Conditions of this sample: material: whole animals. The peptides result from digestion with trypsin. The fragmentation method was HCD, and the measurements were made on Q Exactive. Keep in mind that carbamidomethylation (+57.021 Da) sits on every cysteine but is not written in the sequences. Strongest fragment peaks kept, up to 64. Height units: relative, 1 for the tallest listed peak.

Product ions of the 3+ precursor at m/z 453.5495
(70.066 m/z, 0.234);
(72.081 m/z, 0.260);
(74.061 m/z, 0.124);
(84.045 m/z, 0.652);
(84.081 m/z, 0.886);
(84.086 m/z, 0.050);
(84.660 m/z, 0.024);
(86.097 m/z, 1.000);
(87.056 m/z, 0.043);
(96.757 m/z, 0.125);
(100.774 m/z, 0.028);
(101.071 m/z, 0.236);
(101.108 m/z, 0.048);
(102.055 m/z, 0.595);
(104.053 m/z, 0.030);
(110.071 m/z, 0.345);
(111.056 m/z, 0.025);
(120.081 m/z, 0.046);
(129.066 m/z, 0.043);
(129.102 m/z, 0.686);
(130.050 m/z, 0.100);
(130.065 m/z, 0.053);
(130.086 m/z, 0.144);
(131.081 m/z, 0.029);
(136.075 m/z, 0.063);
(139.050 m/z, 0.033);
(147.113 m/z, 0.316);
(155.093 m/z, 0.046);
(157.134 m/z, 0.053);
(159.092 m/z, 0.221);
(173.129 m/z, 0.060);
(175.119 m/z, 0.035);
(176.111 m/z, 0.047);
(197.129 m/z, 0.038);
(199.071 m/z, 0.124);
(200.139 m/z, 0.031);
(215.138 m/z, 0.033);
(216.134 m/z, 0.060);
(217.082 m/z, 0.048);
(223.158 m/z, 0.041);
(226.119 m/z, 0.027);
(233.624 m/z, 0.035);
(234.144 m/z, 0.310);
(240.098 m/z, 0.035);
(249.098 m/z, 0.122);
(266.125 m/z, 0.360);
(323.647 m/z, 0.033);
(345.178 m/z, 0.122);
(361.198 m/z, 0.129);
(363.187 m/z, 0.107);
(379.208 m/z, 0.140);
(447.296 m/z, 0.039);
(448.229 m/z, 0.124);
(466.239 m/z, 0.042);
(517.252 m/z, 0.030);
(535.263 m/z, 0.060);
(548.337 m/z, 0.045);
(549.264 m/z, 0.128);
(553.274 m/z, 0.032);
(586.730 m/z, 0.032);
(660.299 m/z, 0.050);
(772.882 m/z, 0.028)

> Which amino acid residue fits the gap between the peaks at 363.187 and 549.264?
The two peaks differ by 186.077; this matches tryptophan (W), residue mass 186.079.

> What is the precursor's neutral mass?
1357.627 Da. Working: subtract the proton mass 1.00728 from the m/z, then multiply by 3.

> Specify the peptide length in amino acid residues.
Its length is 11 residues.

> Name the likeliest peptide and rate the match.
  HQLSSEQWESK | firm, 99%

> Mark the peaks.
[(74.061, "y1++"), (84.045, "immonium E-H2O"), (84.081, "immonium K-NH3"), (86.097, "immonium L/I"), (101.071, "immonium Q"), (101.108, "immonium K"), (102.055, "immonium E"), (110.071, "immonium H"), (129.102, "y1-H2O"), (130.086, "y1-NH3"), (147.113, "y1"), (159.092, "immonium W"), (199.071, "internal SE-H2O"), (216.134, "y2-H2O"), (217.082, "internal SE"), (233.624, "b4++"), (234.144, "y2"), (249.098, "b2-NH3"), (266.125, "b2"), (345.178, "y3-H2O"), (361.198, "b3-H2O"), (363.187, "y3"), (379.208, "b3"), (448.229, "b4-H2O"), (466.239, "b4"), (535.263, "b5-H2O"), (549.264, "y4"), (553.274, "b5"), (660.299, "y5-NH3")]

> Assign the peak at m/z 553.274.
The annotation at m/z 553.274 is b5, which stands for the first 5 residues (HQLSS), charge 1+.